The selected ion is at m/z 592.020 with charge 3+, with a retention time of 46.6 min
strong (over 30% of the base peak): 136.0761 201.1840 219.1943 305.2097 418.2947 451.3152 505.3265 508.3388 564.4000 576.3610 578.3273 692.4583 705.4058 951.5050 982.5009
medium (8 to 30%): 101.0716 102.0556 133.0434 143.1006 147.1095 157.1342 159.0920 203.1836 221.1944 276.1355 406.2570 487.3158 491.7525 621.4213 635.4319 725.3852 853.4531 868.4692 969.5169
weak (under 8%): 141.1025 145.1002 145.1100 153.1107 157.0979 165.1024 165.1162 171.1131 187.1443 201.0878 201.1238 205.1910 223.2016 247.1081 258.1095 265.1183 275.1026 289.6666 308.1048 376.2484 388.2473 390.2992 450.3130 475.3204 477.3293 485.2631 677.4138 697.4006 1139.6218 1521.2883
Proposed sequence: (+304.21)-TVAEYTLGALK(+304.21), probability 0.99
Modified residues: an iTRAQ 8-plex tag on the N-terminus and an iTRAQ 8-plex tag on K11 | Elemental formula: C67[13C]14H136N18[15N]2O23 | Calculated monoisotopic mass: 1773.0498 Da | Cleavages seen: 10 of 10
Annotation:
imm(E)	102.0556
imm(Y)	136.0761
internal VA	171.1131
internal AE	201.0878
internal YT-18	247.1081
internal YT	265.1183
intact tag	305.2097
b1	406.2570
y1	451.3152
a2	477.3293
b2-18	487.3158
b2	505.3265
y2	564.4000
b3	576.3610
y3	635.4319
a4	677.4138
y4	692.4583
b4	705.4058
b5	868.4692
b6-18	951.5050
b6	969.5169
b8	1139.6218

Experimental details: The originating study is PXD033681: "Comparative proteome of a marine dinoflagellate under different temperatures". Sample species: Prorocentrum donghaiense. Conditions of this sample: material: cells; medium: K medium in filtered seawater (30 psu); itraq mix: 19, 22, 25 and 28 °C, two biological replicates each. enzyme=trypsin. The instrument was Q Exactive, and the fragmentation method was HCD.